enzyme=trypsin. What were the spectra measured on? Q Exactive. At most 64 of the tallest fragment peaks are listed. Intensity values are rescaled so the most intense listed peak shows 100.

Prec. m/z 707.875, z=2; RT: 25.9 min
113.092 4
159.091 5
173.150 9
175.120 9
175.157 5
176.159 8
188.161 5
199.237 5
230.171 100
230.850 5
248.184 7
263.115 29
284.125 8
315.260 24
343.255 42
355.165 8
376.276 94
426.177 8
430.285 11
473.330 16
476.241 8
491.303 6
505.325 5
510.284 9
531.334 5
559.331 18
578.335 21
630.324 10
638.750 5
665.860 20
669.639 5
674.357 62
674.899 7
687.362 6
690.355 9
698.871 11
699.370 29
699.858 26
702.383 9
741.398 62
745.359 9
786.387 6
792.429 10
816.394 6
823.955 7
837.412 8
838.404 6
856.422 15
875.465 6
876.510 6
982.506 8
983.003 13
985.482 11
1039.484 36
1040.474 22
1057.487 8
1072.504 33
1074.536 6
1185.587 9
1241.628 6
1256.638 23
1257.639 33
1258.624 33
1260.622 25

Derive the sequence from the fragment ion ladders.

The 2+ precursor at m/z 707.875 corresponds to a neutral mass of 1413.735 Da.

y ladder (C-terminus first), start = water + proton (19.018):
y1 376.276: +357.258 = K(+229.16)
y2 491.303: +115.027 = D
y3 578.335: +87.032 = S
y4 741.398: +163.063 = Y
y5 856.422: +115.024 = possibly D
y6 985.482: +129.060 = E
y7 1072.504: +87.022 = S
What remains between the final y ion and the whole peptide (MH+)? 342.24 = L/I with the terminal +229.16

b fragments, read from the N-terminus, starting with one proton (1.007):
b1 343.255: +342.248 = L/I with the terminal +229.16
b2 430.285: +87.030 = S
b3 559.331: +129.046 = E
b4 674.357: +115.026 = possibly D
b5 837.412: +163.055 = Y
b7 1039.484: +202.072 = tentatively A + M, or D + S, order unknown
Final b -> MH+ less water: 357.25 = K(+229.16)

These singly charged ions give only part of the sequence: (+229.16)-LSE[115.026]YSDK(+229.16). L is written for L/I.

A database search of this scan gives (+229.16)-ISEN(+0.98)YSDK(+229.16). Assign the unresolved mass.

115.026 = N(+0.98) (calculated 115.027)
Calculated mass 1413.739 Da; observed 1413.735 Da.

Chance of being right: 0.99
Fragment assignments:
230.171	intact tag
315.260	a1
343.255	b1
376.276	y1
430.285	b2
491.303	y2
531.334	a3
559.331	b3
578.335	y3
674.357	b4
698.871	precursor-H2O^2
699.370	precursor-NH3^2
741.398	y4
837.412	b5
838.404	y5-H2O
856.422	y5
985.482	y6
1039.484	b7
1072.504	y7